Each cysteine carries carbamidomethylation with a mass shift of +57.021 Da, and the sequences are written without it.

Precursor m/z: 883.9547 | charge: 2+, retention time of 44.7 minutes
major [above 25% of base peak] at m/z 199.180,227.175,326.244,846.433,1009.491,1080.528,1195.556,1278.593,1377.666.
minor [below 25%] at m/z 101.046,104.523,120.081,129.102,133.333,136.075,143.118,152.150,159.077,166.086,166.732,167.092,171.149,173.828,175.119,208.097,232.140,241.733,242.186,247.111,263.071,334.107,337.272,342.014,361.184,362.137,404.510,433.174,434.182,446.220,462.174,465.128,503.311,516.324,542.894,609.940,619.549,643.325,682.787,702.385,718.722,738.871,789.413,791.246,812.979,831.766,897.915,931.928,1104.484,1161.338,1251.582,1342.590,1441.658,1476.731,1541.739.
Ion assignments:
232.140 → y2
361.184 → y3
702.385 → y6
789.413 → y7
846.433 → y8
1009.491 → y9
1080.528 → y10
1195.556 → y11
1342.590 → y12
1441.658 → y13
227.175 → b2
326.244 → b3
1278.593 → y12-64
1377.666 → y13-64
1476.731 → y14-64
199.180 → a2
247.111 → internal VM[Oxidation]
263.071 → internal M[Oxidation]D
334.107 → internal M[Oxidation]DA
362.137 → internal VM[Oxidation]D
433.174 → internal VM[Oxidation]DA
136.075 → imm Y
Best match: IIVVM[Oxidation]DAYGSELVERG, probability 99%
Mods: oxidation on M5; Chemical formula: C77H127N19O26S; Monoisotopic mass: 1765.8920 Da; Matched intensity: 68%; Cleavages seen: 11 of 15; From protein: Long-chain-fatty-acid--CoA ligase 1 (ACSL1, P33121); Location: 223-238; Observed mass: 1765.895 Da; Order not fixed by the main ion series: E11-V13, R15-G16

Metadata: Biological source: Homo sapiens. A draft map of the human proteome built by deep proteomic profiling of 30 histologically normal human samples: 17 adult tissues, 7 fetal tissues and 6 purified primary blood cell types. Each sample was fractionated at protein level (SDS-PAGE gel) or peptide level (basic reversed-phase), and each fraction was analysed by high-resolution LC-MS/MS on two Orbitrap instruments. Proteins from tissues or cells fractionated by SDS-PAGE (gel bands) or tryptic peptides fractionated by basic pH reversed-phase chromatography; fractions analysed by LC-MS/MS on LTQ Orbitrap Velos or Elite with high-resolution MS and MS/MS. Experimental condition: clinical group: histologically normal; time: adult; material: liver; extract: SDS-PAGE gel protein fractionation; method: gel fractionation, LTQ Orbitrap Velos; fraction: 20. Fragmentation: HCD.